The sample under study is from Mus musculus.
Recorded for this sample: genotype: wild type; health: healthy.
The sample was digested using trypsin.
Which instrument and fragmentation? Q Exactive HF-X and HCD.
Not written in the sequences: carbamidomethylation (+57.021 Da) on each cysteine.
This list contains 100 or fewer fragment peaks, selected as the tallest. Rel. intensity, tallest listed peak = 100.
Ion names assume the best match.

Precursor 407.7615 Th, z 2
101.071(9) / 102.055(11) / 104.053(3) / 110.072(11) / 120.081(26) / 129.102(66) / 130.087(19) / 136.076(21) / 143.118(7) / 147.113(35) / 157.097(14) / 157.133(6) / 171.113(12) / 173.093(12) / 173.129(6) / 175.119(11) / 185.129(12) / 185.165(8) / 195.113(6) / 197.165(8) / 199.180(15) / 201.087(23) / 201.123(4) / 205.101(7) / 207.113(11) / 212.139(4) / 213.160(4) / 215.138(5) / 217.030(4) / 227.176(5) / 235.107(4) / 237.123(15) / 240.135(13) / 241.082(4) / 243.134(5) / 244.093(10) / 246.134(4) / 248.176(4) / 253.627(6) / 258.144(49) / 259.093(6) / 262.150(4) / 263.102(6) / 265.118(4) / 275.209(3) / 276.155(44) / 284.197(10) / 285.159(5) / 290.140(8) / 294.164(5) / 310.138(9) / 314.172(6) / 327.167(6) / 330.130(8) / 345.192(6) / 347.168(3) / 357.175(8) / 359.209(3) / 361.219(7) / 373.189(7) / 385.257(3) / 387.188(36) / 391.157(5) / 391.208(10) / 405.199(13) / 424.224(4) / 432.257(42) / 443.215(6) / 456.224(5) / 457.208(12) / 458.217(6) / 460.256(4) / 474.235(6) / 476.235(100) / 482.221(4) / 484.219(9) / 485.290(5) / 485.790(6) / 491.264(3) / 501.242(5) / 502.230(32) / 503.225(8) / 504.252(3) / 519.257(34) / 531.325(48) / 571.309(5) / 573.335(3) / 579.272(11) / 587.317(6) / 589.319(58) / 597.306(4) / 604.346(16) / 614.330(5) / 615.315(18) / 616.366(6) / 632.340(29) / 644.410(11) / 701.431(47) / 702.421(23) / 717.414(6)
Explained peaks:
531.33 → y5
701.43 → y7
432.26 → y4
171.11 → b2
644.41 → y6
175.12 → y1
284.20 → b3
143.12 → a2
262.15 → y2
First choice: IGLVGLSR
Reliability: probable, 90%
Mods: none
Calculated monoisotopic mass: 813.5072 Da
Bonds covered: 6 of 7
From protein: Olfactory receptor (Or52ae9, Q0VBH3)
Position in protein: 144-151
Organism: Mus musculus
Observed mass: 813.508 Da
Order not shown by the fragments: G5-L6